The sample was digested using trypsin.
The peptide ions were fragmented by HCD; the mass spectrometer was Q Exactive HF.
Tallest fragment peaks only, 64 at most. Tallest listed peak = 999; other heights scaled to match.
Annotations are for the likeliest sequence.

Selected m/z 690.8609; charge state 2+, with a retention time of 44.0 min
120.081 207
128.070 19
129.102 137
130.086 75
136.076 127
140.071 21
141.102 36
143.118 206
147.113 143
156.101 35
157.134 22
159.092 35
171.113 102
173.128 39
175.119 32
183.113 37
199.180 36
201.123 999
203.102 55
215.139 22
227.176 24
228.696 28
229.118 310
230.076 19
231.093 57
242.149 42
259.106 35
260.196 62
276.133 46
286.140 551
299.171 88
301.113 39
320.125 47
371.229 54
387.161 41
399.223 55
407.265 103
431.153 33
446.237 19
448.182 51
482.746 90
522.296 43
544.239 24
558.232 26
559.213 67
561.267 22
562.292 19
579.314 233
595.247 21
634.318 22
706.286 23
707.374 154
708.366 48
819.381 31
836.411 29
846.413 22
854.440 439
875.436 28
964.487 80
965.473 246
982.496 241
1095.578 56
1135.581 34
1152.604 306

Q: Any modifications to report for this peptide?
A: No modification to report.

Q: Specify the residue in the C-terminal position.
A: K, that is, lysine.

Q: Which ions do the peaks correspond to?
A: 147.11 is y1, 260.20 is y2, 407.27 is y3, 522.30 is y4, 579.31 is y5, 707.37 is y6, 854.44 is y7, 982.50 is y8, 1095.58 is y9, 1152.60 is y10, 229.12 is b2, 286.14 is b3, 399.22 is b4, 129.10 is y1-H2O, 130.09 is y1-NH3, 562.29 is y5-NH3, 964.49 is y8-H2O, 965.47 is y8-NH3, 482.75 is y8-H2O^2+, 1135.58 is y10-NH3, 201.12 is a2, 371.23 is a4, 143.12 is int(IG-CO), 171.11 is int(IG), 242.15 is int(LQ), 276.13 is int(QF), 299.17 is int(GLQ), 301.11 is int(QGD), 320.13 is int(GDF), 446.24 is int(GLQF), 448.18 is int(FQGD), 120.08 is imm. F

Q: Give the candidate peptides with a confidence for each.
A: DIGLQFQGDFLK
Match probability: 99%
Other contenders: none found